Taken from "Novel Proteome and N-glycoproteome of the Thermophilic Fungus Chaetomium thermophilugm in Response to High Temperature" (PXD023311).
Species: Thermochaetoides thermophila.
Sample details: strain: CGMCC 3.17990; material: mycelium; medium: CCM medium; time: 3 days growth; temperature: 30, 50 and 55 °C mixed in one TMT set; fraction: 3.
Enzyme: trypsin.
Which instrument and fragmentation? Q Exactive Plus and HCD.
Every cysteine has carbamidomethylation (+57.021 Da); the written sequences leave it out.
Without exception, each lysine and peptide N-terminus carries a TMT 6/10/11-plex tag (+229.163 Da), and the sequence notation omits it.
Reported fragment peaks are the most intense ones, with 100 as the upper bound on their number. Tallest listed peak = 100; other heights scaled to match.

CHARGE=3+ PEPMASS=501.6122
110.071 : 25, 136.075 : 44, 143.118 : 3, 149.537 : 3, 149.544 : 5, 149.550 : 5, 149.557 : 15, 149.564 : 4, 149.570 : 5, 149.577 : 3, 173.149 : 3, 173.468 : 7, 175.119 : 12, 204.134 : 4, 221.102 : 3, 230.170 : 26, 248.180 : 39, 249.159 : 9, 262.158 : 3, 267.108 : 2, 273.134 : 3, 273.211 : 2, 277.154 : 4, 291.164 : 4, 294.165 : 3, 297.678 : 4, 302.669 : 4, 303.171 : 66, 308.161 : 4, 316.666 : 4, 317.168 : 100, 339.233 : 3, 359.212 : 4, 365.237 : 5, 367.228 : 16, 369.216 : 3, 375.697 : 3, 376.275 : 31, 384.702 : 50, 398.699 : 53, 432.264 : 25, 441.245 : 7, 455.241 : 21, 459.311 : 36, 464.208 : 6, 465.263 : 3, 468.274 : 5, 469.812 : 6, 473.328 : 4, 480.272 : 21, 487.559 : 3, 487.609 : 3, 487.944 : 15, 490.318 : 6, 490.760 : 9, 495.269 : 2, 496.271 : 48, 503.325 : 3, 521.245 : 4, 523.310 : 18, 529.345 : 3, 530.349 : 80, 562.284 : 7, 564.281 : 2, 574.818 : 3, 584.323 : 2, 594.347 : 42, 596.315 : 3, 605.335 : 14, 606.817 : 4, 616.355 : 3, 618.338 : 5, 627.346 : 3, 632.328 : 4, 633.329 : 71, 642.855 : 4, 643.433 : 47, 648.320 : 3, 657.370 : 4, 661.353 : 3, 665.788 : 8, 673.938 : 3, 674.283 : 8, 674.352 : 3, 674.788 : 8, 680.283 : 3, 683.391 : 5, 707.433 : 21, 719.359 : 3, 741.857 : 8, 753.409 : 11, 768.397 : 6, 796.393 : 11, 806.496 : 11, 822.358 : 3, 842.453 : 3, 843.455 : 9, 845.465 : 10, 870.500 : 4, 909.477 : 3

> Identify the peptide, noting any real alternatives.
HEHYLAM[Oxidation]K
P(correct): 0.99
Also possible: none

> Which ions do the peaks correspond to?
- y1 +K, 376.275
- y2 +M[Oxidation], 523.310
- y2++, 262.158
- y3 +A, 594.347
- y3++, 297.678
- y4 +L, 707.433
- y5 +Y, 870.500
- b1 +H, 367.228
- b2 +E, 496.271
- b3 +H, 633.329
- b3++, 317.168
- b4 +Y, 796.393
- b4++, 398.699
- b5 +L, 909.477
- b5++, 455.241
- b6++ +A, 490.760
- b7++ +M[Oxidation], 564.281
- y2-CH4SO, 459.311
- y3-CH4SO, 530.349
- y4-CH4SO, 643.433
- y5-CH4SO, 806.496
- b3-H2O++, 308.161
- a1, 339.233
- a2, 468.274
- a3, 605.335
- a4, 768.397
- internal YL-CO, 249.159
- internal EH, 267.108
- internal YL, 277.154
- imm H, 110.071
- imm Y, 136.075
- tag ion, 230.170

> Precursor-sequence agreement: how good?
The error is +2.0 ppm, given a calculated m/z of 501.6112.